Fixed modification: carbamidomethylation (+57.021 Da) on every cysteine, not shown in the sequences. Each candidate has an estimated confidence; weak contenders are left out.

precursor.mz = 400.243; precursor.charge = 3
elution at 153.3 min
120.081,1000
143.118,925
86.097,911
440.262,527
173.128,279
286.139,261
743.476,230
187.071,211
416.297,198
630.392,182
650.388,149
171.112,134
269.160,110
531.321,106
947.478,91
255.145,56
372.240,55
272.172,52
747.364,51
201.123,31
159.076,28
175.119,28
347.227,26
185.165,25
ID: GIDAVLVDIRK - 99%
Formula: C53H95N15O16
Theoretical neutral mass: 1197.7081 Da
Matched intensity: 60%
From protein: Large ribosomal subunit protein bL28 (rpmB, Q88C99)
Position in protein: 63-73
Precursor neutral mass: 1197.707 Da
Labelled peaks:
86.097  imm(L/I)
143.118  a(2)
159.076  internal DA-CO
171.112  b(2)
187.071  internal DA
286.139  b(3)
372.240  y(6)++
416.297  y(3)
531.321  y(4)
630.392  y(5)
650.388  b(7)-H2O
743.476  y(6)

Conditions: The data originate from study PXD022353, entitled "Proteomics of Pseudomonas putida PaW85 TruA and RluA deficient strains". Biological source: Pseudomonas putida KT2440. Conditions of this sample: strain: PaW85 (KT2440 isogenic); material: whole cells; genotype: wild type; medium: M9 glucose + casamino acids; time: mid-log phase. Digestion enzyme: trypsin. The spectra were recorded on LTQ Orbitrap XL.